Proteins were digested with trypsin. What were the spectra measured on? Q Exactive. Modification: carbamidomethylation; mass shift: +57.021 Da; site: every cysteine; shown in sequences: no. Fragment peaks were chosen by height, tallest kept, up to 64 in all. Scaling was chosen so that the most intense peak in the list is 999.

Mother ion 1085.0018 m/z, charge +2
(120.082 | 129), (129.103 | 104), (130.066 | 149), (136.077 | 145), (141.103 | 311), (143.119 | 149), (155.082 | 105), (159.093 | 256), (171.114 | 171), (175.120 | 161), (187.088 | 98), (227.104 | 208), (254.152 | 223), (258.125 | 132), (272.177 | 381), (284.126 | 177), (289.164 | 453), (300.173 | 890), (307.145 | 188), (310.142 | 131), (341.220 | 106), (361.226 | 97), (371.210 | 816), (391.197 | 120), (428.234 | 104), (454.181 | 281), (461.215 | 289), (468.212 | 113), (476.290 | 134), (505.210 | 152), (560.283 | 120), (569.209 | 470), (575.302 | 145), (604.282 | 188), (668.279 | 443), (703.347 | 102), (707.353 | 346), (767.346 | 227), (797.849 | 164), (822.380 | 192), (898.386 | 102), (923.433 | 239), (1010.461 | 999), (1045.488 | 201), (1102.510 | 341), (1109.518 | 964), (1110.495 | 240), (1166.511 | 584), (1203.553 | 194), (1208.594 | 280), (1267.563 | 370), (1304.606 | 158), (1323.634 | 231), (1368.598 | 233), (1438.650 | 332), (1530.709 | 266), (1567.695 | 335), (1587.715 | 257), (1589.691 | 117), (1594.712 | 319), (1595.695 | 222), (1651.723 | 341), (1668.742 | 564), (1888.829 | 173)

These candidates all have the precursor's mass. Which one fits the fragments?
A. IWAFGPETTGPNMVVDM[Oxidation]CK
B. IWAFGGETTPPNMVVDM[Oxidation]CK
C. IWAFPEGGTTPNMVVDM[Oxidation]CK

A, sequence IWAFGPETTGPNMVVDM[Oxidation]CK.

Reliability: 0.99
Identified fragments:
120.082 → immonium F
129.103 → y1-H2O
159.093 → immonium W
272.177 → a2
284.126 → internal-GPE
300.173 → b2
307.145 → y2
371.210 → b3
454.181 → y3
505.210 → y4-CH4SO
569.209 → y4
575.302 → b5
604.282 → y5-CH4SO
668.279 → y5
703.347 → y6-CH4SO
767.346 → y6
797.849 → y14++
898.386 → y7
1045.488 → y9-CH4SO
1102.510 → y10-CH4SO
1166.511 → y10
1203.553 → y11-CH4SO
1267.563 → y11
1304.606 → y12-CH4SO
1368.598 → y12
1530.709 → y14-CH4SO
1587.715 → y15-CH4SO
1594.712 → y14
1651.723 → y15